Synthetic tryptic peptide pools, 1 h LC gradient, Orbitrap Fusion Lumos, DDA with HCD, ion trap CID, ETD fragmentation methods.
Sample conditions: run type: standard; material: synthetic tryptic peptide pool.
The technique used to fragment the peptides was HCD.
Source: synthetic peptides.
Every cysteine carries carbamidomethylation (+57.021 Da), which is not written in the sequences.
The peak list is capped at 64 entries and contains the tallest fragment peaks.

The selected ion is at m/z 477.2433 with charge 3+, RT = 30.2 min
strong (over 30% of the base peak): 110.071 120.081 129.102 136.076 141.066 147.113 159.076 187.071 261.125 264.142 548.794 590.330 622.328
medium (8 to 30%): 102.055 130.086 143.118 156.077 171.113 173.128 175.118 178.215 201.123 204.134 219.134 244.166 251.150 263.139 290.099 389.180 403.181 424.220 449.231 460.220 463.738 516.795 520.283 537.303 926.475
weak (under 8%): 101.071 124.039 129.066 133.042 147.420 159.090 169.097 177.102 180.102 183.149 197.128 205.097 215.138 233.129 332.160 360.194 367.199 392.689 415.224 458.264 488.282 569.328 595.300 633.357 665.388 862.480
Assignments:
102.06 → Imm-E
120.08 → Imm-F
129.10 → y1-H2O
130.09 → y1-NH3
136.08 → Imm-Y
143.12 → int. GL-CO
147.11 → y1
159.08 → a2
171.11 → int. GL
177.10 → int. FG-CO
187.07 → b2
204.13 → y2
205.10 → int. FG
367.20 → y3
415.22 → y11^3
424.22 → y4
463.74 → y8^2
488.28 → y9-CH4SO^2
516.80 → y10-CH4SO^2
520.28 → y9^2
537.30 → y5
548.79 → y10^2
590.33 → y11-CH4SO^2
622.33 → y11^2
862.48 → y8-CH4SO
926.48 → y8
Peptide call: GEFGLNM(ox)KLGYGK
Certainty: 0.99
Mods: oxidation on M7; Error: +0.7 ppm; Matched intensity: 60%; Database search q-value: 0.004; Precursor neutral mass: 1428.708 Da; Cleavage: one end was not made by the enzyme; Order not shown by the fragments: G1-E2, N6-K8